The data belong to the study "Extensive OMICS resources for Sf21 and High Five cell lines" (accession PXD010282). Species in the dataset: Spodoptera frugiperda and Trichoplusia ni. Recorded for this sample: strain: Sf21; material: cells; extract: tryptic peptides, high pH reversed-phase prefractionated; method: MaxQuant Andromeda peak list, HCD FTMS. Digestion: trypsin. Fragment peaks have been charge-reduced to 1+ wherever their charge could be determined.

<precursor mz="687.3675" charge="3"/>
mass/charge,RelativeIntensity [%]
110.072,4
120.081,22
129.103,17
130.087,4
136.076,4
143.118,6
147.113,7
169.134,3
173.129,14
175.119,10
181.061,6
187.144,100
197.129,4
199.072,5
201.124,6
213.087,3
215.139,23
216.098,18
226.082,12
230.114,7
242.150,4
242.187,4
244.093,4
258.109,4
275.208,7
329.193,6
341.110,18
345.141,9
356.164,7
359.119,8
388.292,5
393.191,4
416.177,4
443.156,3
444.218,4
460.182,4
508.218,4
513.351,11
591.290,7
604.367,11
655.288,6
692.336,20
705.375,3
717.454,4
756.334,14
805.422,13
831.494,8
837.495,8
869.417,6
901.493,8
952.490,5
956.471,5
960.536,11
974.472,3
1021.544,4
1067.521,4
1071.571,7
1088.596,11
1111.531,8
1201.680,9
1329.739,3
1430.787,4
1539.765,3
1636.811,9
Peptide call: TLSQEATQLQENISELKK [near certain]
Elemental formula: C87H150N24O33
Monoisotopic mass: 2059.0797 Da
Mass error: +0.5 ppm
Share of listed intensity explained: 43%
Bonds covered: 12 of 17
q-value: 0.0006
Neutral mass: 2059.081 Da
Residues the ladder does not order: T1-L2, S3-A6, S14-E15
Explained peaks:
m/z 129.103: y1-H2O
m/z 130.087: y1-NH3
m/z 147.113: y1
m/z 187.144: a2
m/z 197.129: b2-H2O
m/z 215.139: b2
m/z 275.208: y2
m/z 345.141: SQE internal
m/z 388.292: y3
m/z 416.177: SQEA internal
m/z 604.367: y5
m/z 717.454: y6
m/z 831.494: y7
m/z 960.536: y8
m/z 1071.571: y9-NH3
m/z 1088.596: y9
m/z 1201.680: y10
m/z 1329.739: y11
m/z 1430.787: y12